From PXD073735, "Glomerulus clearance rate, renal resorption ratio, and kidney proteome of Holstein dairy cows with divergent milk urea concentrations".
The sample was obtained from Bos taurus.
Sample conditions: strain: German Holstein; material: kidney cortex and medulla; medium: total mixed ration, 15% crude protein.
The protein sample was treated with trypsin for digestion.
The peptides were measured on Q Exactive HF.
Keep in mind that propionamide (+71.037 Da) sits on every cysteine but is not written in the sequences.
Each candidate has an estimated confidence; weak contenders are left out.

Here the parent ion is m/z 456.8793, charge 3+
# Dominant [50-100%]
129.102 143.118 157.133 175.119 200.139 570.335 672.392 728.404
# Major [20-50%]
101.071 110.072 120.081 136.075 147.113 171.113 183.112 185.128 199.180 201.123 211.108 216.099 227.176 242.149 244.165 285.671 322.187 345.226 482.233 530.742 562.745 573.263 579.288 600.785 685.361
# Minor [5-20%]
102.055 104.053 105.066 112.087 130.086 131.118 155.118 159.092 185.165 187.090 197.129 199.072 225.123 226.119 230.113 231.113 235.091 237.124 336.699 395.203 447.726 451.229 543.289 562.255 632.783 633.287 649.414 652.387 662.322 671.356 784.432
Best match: GISQEQM[+15.9949]QEFR
P(correct): 0.95
Mods: oxidation on M7
Elemental formula: C56H89N17O21S
Monoisotopic mass: 1367.6140 Da
Mass error: +1.5 ppm
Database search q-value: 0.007
From protein: Alpha-actinin-4 (ACTN4, A5D7D1)
Position in protein: 761-771
Taxon: Bos taurus
Measured neutral mass: 1367.616 Da
Order taken from the database: G1-I2, S3-M7
Peak labels: 175.119 (y1); 322.187 (y2); 451.229 (y3); 226.119 (y3^2+); 579.288 (y4); 171.113 (b2); 662.322 (y5-CH4SO); 143.118 (a2); 101.071 (imm Q); 102.055 (imm E); 104.053 (imm M); 112.087 (imm R-NH3); 120.081 (imm F)